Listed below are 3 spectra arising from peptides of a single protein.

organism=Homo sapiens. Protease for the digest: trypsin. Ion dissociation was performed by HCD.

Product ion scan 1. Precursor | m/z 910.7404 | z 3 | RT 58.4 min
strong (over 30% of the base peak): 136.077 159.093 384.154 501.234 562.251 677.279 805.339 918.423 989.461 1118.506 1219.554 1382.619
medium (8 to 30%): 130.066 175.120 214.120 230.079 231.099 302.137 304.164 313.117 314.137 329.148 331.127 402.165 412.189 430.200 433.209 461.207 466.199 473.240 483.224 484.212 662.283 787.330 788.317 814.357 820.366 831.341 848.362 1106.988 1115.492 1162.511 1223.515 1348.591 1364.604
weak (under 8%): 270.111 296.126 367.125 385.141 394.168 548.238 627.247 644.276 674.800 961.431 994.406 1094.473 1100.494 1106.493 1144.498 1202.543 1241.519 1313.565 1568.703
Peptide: VNDTAPSEFSNWYTEALQDEEER [99%]
Fragment annotation: {"136.077": "imm. Y", "159.093": "imm. W", "175.120": "y1+", "214.120": "b2+", "230.079": "internal ND", "231.099": "internal TE", "296.126": "internal PSE-H2O", "302.137": "internal TEA", "304.164": "y2+", "313.117": "internal NDT-H2O", "314.137": "internal PSE", "329.148": "b3+", "331.127": "internal NDT", "394.168": "y6-H2O++", "402.165": "internal NDTA", "412.189": "b4-H2O+", "430.200": "b4+", "433.209": "y3+", "461.207": "internal PSEF", "473.240": "a5+", "483.224": "b5-H2O+", "484.212": "b5-NH3+", "501.234": "b5+", "548.238": "internal PSEFS", "562.251": "y4+", "662.283": "internal PSEFSN", "677.279": "y5+", "787.330": "y6-H2O+", "788.317": "y6-NH3+", "805.339": "y6+", "814.357": "b8+", "918.423": "y7+", "961.431": "b9+", "989.461": "y8+", "1100.494": "y9-H2O+", "1106.493": "y18-H2O++", "1106.988": "y18-NH3++", "1115.492": "y18++", "1118.506": "y9+", "1144.498": "b11-H2O+", "1162.511": "b11+", "1219.554": "y10+", "1348.591": "b12+", "1364.604": "y11-H2O+", "1382.619": "y11+", "1568.703": "y12+"}

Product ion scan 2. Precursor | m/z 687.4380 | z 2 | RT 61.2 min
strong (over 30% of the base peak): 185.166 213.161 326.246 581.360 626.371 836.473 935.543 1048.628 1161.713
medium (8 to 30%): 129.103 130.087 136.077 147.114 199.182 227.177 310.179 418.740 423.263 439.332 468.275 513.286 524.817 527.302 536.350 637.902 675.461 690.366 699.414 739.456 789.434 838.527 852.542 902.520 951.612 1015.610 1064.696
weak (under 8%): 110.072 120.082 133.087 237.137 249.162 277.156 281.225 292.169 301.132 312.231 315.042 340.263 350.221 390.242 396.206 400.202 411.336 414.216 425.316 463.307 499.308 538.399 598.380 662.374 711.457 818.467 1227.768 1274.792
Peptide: VIILVHYLLYK [99%]
Fragment annotation: {"110.072": "imm. H", "129.103": "y1-H2O+", "130.087": "y1-NH3+", "136.077": "imm. Y", "147.114": "y1+", "185.166": "a2+", "199.182": "internal II-CO", "213.161": "b2+", "227.177": "internal II", "237.137": "internal VH", "249.162": "internal YL-CO", "277.156": "internal YL", "292.169": "y2-H2O+", "301.132": "internal HY", "310.179": "y2+", "326.246": "b3+", "340.263": "internal IIL", "350.221": "internal LVH", "390.242": "internal YLL", "400.202": "internal VHY", "411.336": "a4+", "414.216": "internal HYL", "418.740": "y6++", "423.263": "y3+", "439.332": "b4+", "463.307": "internal ILVH", "468.275": "y7++", "513.286": "internal LVHY", "524.817": "y8++", "527.302": "internal HYLL", "536.350": "y4+", "538.399": "b5+", "581.360": "y9++", "637.902": "y10++", "675.461": "b6+", "699.414": "y5+", "836.473": "y6+", "838.527": "b7+", "935.543": "y7+", "951.612": "b8+", "1048.628": "y8+", "1064.696": "b9+", "1161.713": "y9+", "1227.768": "b10+", "1274.792": "y10+"}

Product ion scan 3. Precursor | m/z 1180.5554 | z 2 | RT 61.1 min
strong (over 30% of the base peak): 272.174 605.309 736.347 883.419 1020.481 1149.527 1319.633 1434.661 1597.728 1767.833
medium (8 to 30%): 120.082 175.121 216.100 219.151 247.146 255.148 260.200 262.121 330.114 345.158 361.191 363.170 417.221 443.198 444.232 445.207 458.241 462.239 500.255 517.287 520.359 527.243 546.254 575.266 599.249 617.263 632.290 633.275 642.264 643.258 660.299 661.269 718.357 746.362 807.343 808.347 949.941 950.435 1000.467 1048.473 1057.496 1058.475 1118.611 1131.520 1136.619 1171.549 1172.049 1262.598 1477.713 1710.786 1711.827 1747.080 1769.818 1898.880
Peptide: VFNTMGLYDGIEHFMFGEPR [99%]
Fragment annotation: {"120.082": "imm. F", "175.121": "y1+", "216.100": "internal NT", "219.151": "a2+", "247.146": "b2+", "255.148": "y2-NH3+", "262.121": "internal FN", "272.174": "y2+", "345.158": "internal FNT-H2O", "361.191": "b3+", "363.170": "internal FNT", "444.232": "b4-H2O+", "458.241": "y4+", "462.239": "b4+", "575.266": "b5-H2O+", "605.309": "y5+", "632.290": "b6-H2O+", "633.275": "b6-NH3+", "736.347": "y6+", "746.362": "b7-NH3+", "883.419": "y7+", "949.941": "y16++", "950.435": "y16++ M+1", "1000.467": "y17++", "1020.481": "y8+", "1048.473": "y18-H2O++", "1057.496": "y18++", "1131.520": "y9-H2O+", "1149.527": "y9+", "1171.549": "parent-H2O++", "1172.049": "parent-NH3++", "1319.633": "y11+", "1434.661": "y12+", "1597.728": "y13+", "1767.833": "y15+", "1898.880": "y16+"}

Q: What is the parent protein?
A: Melanoma-associated antigen B10 (MAGEB10, Q96LZ2).

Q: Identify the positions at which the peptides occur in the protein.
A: VIILVHYLLYK (115-125), VFNTMGLYDGIEHFMFGEPR (226-245), VNDTAPSEFSNWYTEALQDEEER (295-317).

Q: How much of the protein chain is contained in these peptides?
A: 16% coverage, from 54 of 347 residues.